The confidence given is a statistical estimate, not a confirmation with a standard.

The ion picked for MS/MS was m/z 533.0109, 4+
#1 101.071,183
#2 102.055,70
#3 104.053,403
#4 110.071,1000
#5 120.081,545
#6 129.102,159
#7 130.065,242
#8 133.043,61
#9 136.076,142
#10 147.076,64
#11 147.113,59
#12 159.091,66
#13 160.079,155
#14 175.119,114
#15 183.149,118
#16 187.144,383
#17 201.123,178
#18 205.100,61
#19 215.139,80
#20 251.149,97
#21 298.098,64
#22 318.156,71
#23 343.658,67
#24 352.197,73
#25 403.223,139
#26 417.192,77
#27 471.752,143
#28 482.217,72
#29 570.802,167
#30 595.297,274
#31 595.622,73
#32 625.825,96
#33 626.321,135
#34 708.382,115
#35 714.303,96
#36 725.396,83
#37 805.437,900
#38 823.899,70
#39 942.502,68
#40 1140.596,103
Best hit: MTLHC(cam)AFQPTHPIIC(cam)FR
Conf.: 99%
PTMs: carbamidomethylation on C5 and carbamidomethylation on C15 | Molecular formula: C95H145N27O23S3 | Protein: Cilia- and flagella-associated protein 65 (CFAP65, Q6ZU64) | Residues: 525-541 | Species: Homo sapiens | Residues the ladder does not order: M1-H4, C5-A6, F7-Q8, P9-T10, C15-F16
Identified fragments: 175.12 -> y1, 482.22 -> y3, 595.30 -> y4, 708.38 -> y5, 805.44 -> y6, 403.22 -> y6^2+, 942.50 -> y7, 471.75 -> y7^2+, 1140.60 -> y9, 570.80 -> y9^2+, 823.90 -> y13^2+, 714.30 -> b6, 625.83 -> y10-H2O^2+, 626.32 -> y10-NH3^2+, 205.10 -> a2, 187.14 -> int. TL-CO, 215.14 -> int. TL, 251.15 -> int. LH, 298.10 -> int. HC(cam), 352.20 -> int. TLH, 101.07 -> Q immonium, 104.05 -> M immonium, 110.07 -> H immonium, 120.08 -> F immonium, 133.04 -> C(cam) immonium

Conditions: The sample under study is from Homo sapiens. Experimental condition: material: ejaculated spermatozoa. Proteolysis: trypsin. Fragmentation method: HCD.